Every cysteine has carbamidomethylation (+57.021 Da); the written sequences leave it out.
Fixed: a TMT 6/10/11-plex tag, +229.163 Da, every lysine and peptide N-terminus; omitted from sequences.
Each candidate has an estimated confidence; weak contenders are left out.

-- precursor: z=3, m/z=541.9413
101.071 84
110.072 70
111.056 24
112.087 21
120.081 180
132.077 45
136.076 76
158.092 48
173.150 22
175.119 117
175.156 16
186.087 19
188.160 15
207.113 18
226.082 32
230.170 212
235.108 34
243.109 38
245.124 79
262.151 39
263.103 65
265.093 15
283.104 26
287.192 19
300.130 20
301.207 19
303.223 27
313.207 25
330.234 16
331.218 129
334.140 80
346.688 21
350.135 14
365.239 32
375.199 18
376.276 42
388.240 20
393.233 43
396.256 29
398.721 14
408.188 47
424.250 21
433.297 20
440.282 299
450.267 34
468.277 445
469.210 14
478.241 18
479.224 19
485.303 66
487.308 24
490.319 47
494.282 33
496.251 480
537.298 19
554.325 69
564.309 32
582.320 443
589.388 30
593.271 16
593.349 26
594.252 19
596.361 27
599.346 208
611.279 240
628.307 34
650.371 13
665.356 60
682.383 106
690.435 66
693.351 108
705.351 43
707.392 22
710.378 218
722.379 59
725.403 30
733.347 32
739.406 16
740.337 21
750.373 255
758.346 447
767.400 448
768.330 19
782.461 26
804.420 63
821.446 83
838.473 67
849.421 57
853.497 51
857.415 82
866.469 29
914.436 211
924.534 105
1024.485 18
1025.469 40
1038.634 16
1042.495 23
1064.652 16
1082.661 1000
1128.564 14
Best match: THNQGVFDAYSR
Conf.: high
Calculated monoisotopic mass: 1622.8004 Da
Error: +1.0 ppm
Explained intensity: 67%
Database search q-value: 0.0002
From protein: Formate acetyltransferase (pflB, Q99WZ7)
Taxon: Staphylococcus aureus
Stretches of unproven order: A9-Y10
Assigned peaks:
101.071  immonium Q
110.072  immonium H
112.087  immonium R-NH3
120.081  immonium F
136.076  immonium Y
158.092  y1-NH3
175.119  y1
186.087  int. QG
207.113  int. AY-CO
230.170  whole tag
235.108  int. AY
243.109  int. NQ
245.124  y2-NH3
262.151  y2
263.103  int. FD
300.130  int. NQG
303.223  a1
331.218  b1
334.140  int. FDA
346.688  b4-H2O(2+)
350.135  int. DAY
375.199  b5-H2O(2+)
408.188  y3-NH3
440.282  a2
450.267  b2-H2O
468.277  b2
478.241  y4-H2O
479.224  y4-NH3
496.251  y4
554.325  a3
564.309  b3-H2O
582.320  b3
593.271  y5-H2O
594.252  y5-NH3
611.279  y5
682.383  a4
693.351  b4-NH3
710.378  b4
739.406  a5
740.337  y6-H2O
750.373  b5-NH3
758.346  y6
767.400  b5
838.473  a6
857.415  y7
866.469  b6
914.436  y8
1024.485  y9-H2O
1025.469  y9-NH3
1042.495  y9
1128.564  b8

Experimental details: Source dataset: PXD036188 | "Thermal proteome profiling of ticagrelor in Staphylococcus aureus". The sample derives from Staphylococcus aureus. The sample: tmt mix: ticagrelor doses and temperatures (2D thermal proteome profiling). The proteins underwent trypsin digestion. These spectra were measured on Q Exactive.